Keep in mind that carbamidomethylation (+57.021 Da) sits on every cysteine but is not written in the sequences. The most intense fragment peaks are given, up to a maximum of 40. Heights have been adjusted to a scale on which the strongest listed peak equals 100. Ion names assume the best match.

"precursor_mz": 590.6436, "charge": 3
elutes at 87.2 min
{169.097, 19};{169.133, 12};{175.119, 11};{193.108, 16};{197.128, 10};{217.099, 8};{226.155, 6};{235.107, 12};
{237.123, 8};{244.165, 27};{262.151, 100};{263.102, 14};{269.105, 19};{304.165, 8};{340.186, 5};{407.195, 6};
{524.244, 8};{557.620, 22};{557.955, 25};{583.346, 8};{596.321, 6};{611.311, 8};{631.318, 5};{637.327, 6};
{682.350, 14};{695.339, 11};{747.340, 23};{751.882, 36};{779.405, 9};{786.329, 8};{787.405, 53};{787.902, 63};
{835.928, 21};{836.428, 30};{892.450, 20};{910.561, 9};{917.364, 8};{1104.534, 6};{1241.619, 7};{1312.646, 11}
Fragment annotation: 175.119 y1 +R, 262.151 y2 +S, 524.244 y4 +FD, 637.327 y5 +L, 892.450 y8 +GPT, 1104.534 y10 +PD, 695.339 y12^2 +ER, 751.882 y13^2 +L, 787.405 y14^2 +A, 835.928 y15^2 +P, 557.620 y15^3, 197.128 b2 +VP, 169.133 a2, 169.097 int PA, 235.107 int FD-CO, 263.102 int FD, 557.955 y15^3 isotope, 787.902 y14^2 isotope, 836.428 y15^2 isotope
Likeliest peptide: VPALERPDGPTLFDSR
Conf.: 99%
Competing matches: none found
Monoisotopic mass: 1768.9108 Da | Backbone bonds with an ion: 10 of 15 | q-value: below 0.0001 | Protein match: Glutathione S-transferase family protein (SPO0270, Q5LX57) | Residues: 53-68 | Taxon: Ruegeria pomeroyi | Residues the ladder does not order: E5-R6, P7-D8, G9-T11, F13-D14

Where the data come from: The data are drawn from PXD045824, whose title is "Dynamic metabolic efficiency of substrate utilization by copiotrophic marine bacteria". Organisms in this study: Alteromonas macleodii and Ruegeria pomeroyi DSS-3. Experimental condition: strain: DSS-3; material: cells; medium: acetate. Enzymatic digestion was performed using trypsin. The instrument used was Orbitrap Fusion.